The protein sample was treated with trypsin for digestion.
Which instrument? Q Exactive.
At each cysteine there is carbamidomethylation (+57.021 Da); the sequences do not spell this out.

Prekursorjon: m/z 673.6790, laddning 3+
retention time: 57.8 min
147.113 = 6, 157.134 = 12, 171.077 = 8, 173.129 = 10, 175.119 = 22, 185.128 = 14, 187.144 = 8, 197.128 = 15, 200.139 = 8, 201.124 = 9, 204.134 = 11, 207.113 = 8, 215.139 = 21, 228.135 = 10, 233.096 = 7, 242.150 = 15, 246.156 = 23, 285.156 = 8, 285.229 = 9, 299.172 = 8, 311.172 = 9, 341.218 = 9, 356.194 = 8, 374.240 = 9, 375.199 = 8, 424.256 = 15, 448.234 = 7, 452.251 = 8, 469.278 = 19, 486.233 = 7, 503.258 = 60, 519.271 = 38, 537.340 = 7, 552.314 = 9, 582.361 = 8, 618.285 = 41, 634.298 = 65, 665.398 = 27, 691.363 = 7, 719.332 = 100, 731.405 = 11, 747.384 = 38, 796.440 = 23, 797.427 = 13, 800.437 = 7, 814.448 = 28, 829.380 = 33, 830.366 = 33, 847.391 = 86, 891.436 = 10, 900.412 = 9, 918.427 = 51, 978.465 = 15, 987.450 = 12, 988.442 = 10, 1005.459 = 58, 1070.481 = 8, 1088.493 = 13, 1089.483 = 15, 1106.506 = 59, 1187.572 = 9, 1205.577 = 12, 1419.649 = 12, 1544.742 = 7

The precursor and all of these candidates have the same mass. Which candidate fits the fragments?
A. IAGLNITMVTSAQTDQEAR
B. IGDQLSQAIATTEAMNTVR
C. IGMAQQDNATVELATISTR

(A)
Matches among the b and y ions: 16 for A, 2 for B and 1 for C.

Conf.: near certain
Labelled peaks:
a2+	157.134
internal VT-CO	173.129
y1+	175.119
b2+	185.128
internal IT-CO	187.144
internal IT-H2O	197.128
internal LN-CO	200.139
internal VT	201.124
internal IT	215.139
internal LN	228.135
internal TM	233.096
b3+	242.150
y2+	246.156
internal GLN	285.156
internal LNI	341.218
internal AGLN	356.194
y3+	375.199
b5-NH3+	452.251
b5+	469.278
y4-NH3+	486.233
y4+	503.258
b6+	582.361
y5+	618.285
b7-H2O+	665.398
y6+	719.332
b8-H2O+	796.440
b8-NH3+	797.427
b8+	814.448
y7-H2O+	829.380
y7-NH3+	830.366
y7+	847.391
y8-H2O+	900.412
y8+	918.427
y9-H2O+	987.450
y9-NH3+	988.442
y9+	1005.459
y10-H2O+	1088.493
y10-NH3+	1089.483
y10+	1106.506
y11-H2O+	1187.572
y11+	1205.577
y13-H2O+	1419.649
Likely interfering peptide: KIFTSESVGEGHPDKLCDQISDAVLDACLR (5+, m/z 672.93): y3+ 448.234, y4+ 519.271, y5+ 634.298, y6+ 747.384